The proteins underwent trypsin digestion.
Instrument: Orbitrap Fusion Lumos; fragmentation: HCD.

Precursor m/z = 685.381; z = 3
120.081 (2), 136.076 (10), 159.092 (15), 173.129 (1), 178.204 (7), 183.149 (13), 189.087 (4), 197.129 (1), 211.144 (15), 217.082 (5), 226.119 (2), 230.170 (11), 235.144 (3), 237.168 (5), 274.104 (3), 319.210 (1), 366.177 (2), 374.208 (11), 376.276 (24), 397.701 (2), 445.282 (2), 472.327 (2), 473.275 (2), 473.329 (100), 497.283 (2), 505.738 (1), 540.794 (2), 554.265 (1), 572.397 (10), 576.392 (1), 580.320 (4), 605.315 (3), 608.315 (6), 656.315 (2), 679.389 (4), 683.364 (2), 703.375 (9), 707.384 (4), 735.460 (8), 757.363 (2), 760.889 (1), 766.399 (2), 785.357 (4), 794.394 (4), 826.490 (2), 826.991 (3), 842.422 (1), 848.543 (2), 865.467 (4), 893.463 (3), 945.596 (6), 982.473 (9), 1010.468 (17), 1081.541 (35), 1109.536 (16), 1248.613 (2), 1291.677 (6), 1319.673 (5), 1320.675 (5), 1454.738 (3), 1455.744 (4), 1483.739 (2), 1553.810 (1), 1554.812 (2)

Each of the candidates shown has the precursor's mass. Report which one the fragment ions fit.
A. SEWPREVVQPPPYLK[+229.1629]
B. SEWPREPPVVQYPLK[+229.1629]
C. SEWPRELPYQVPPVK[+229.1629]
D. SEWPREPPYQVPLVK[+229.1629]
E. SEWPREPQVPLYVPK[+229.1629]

Answer E: SEWPREPQVPLYVPK[+229.1629]. In terms of matched b and y ions, the counts are 5 for A, 5 for B, 6 for C, 5 for D and 15 for E.

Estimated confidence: 99%
Marked peaks:
376.276,y1+
473.329,y2+
237.168,y2++
572.397,y3+
735.460,y4+
848.543,y5+
945.596,y6+
826.490,y12++
217.082,b2+
656.315,b5+
785.357,b6+
1010.468,b8+
505.738,b8++
1109.536,b9+
1319.673,b11+
189.087,a2+
757.363,a6+
982.473,a8+
1081.541,a9+
1291.677,a11+
183.149,PL-CO internal
197.129,VP internal
211.144,PL internal
226.119,PQ internal
374.208,PLY internal
473.275,VPLY internal
608.315,PREPQ internal
707.384,PREPQV internal
136.076,Y immonium
159.092,W immonium
230.170,cleaved tag
826.991,y12++ iso1
1320.675,b11+ iso1